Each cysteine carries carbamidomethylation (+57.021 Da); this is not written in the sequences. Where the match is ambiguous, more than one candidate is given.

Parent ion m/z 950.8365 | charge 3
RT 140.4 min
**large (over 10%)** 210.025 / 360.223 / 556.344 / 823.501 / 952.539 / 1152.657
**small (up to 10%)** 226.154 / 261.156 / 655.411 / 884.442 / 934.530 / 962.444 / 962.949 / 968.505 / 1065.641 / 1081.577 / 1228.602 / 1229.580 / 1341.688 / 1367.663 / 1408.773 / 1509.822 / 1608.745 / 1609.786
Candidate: EMPKVTQQSAQLTQQSLEPAVPVVNK [90%]
Formula: C123H208N34O41S | Calculated mass: 2849.4957 Da | Precursor mass error: -2.8 ppm | Bonds covered: 10 of 25 | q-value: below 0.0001 | Source protein: DUF2059 domain-containing protein (PP_1756, Q88M19) | Position in protein: 127-152 | Measured neutral mass: 2849.488 Da | Order taken from the database: E1-Q11, S16-L17, P19-A20, P22-V23, N25-K26
Peaks accounted for: 261.16: y2 | 360.22: y3 | 556.34: y5 | 655.41: y6 | 823.50: y8 | 952.54: y9 | 1152.66: y11 | 1408.77: y13 | 1509.82: y14 | 1228.60: b11 | 1341.69: b12 | 934.53: y9-18 | 884.44: b16-18^2+ | 226.15: internal PK

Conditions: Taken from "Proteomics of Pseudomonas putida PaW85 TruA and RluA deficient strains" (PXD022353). The material is from Pseudomonas putida KT2440. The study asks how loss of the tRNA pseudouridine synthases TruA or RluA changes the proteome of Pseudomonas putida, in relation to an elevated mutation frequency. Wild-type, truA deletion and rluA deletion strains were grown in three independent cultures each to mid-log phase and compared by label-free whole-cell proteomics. Experimental condition: strain: PaW85 (KT2440 isogenic); material: whole cells; genotype: rluA deletion; medium: M9 glucose + casamino acids; time: mid-log phase. Proteolysis was carried out with trypsin. Mass spectrometer: LTQ Orbitrap XL.